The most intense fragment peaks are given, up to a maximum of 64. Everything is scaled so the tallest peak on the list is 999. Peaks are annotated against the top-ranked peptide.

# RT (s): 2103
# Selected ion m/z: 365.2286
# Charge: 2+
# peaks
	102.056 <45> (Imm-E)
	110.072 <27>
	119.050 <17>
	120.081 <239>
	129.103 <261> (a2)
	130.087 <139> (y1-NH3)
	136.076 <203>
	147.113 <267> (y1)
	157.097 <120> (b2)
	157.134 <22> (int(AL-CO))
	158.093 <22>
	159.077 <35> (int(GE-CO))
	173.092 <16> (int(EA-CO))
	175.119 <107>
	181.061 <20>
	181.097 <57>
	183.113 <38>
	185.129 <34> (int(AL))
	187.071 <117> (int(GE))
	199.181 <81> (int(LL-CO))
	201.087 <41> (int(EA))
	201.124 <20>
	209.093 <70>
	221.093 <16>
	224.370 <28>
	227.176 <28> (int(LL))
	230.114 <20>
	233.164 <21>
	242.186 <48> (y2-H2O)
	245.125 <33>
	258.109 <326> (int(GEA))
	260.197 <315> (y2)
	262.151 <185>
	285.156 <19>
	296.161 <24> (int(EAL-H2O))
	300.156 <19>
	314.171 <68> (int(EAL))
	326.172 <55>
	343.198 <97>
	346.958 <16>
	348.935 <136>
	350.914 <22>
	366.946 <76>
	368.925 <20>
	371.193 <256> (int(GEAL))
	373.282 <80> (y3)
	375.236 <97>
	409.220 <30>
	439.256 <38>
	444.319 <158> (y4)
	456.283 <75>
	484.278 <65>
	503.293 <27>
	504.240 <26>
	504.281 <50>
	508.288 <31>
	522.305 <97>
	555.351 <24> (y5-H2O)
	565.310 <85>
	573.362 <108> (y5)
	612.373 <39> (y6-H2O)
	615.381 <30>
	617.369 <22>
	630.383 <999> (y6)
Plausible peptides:
* VGEALLK: 99%
Monoisotopic mass: 728.4432 Da | Explained intensity: 62% | Backbone bonds with an ion: 6 of 6 | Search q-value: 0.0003 | Order not shown by the fragments: none

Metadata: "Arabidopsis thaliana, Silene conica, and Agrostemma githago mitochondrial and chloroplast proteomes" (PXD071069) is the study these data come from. Cleaved with trypsin. The fragmentation method was HCD, and the measurements were made on Q Exactive HF.